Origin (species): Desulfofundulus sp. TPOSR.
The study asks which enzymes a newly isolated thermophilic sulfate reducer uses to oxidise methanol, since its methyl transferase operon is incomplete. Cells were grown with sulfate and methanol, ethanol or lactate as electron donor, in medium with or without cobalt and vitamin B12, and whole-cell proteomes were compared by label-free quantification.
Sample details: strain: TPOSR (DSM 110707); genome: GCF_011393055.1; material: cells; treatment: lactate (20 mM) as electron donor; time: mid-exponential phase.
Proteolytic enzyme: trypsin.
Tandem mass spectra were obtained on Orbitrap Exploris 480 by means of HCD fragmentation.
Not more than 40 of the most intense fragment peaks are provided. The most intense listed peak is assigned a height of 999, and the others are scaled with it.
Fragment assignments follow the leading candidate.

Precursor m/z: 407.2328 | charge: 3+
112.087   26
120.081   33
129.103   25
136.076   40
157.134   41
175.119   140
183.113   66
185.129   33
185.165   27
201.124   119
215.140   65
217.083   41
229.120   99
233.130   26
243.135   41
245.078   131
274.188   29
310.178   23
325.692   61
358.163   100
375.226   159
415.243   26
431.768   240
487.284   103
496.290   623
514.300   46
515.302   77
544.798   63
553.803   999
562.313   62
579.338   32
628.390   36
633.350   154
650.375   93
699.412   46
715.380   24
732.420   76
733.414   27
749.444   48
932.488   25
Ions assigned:
m/z 112.09: R-NH3 immonium
m/z 120.08: F immonium
m/z 175.12: y1
m/z 201.12: a2
m/z 215.14: internal-EL-CO
m/z 217.08: internal-DE-CO
m/z 229.12: b2
m/z 243.14: internal-EL
m/z 245.08: internal-DE
m/z 325.69: y5(2+)
m/z 358.16: b3
m/z 375.23: y6(2+)
m/z 415.24: y3-NH3
m/z 431.77: y7(2+)
m/z 487.28: y8-H2O(2+)
m/z 496.29: y8(2+)
m/z 544.80: y9-H2O(2+)
m/z 553.80: y9(2+)
m/z 562.31: y4-NH3
m/z 579.34: y4
m/z 633.35: y5-NH3
m/z 650.38: y5
m/z 732.42: y6-NH3
m/z 749.44: y6
Rank 1: LDELVAFTRR
Confidence: 99%
Modified residues: none
Formula: C54H90N16O16
Monoisotopic mass: 1218.6721 Da
Precursor error: +3.7 ppm
Intensity explained: 86%
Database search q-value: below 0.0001
Neutral mass: 1218.677 Da
Stretches of unproven order: F7-R9